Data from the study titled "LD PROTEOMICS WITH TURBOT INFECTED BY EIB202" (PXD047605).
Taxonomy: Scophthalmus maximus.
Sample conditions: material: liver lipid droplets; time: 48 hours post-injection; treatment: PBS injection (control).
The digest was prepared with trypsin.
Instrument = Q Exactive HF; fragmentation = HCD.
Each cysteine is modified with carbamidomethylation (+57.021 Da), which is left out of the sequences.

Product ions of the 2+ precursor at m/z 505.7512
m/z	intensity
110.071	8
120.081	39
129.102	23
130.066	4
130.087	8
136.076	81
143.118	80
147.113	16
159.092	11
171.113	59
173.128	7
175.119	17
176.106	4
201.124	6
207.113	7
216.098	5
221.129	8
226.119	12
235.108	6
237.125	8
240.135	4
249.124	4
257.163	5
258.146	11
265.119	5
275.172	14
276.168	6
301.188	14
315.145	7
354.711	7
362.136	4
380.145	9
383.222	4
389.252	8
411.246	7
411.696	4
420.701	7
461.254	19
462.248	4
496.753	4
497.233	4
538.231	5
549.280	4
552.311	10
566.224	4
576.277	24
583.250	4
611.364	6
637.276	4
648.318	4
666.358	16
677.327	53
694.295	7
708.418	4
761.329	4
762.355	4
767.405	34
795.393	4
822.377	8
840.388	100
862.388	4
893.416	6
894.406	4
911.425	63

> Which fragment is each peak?
147.11	y1 +K
275.17	y2 +Q
461.25	y3 +W
576.28	y4 +D
677.33	y5 +T
840.39	y6 +Y
420.70	y6²⁺
911.43	y7 +A
171.11	b2 +VA
129.10	y1-H2O
130.09	y1-NH3
257.16	y2-H2O
258.15	y2-NH3
822.38	y6-H2O
411.70	y6-H2O²⁺
893.42	y7-H2O
894.41	y7-NH3
143.12	a2
497.23	parent-NH3²⁺
207.11	internal AY-CO
235.11	internal AY
237.13	internal YT-CO
265.12	internal YT
315.15	internal WQ
362.14	internal YTD-H2O
380.15	internal YTD
566.22	internal YTDW
136.08	Y immonium
159.09	W immonium

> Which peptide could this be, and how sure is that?
VAYTDWQK
Estimated confidence: confident
Likely also present: GSVTNYITR (2+, m/z 505.77): y1 175.12, y2 276.17, y3 389.25, y4 552.31, y5 666.36, y6 767.41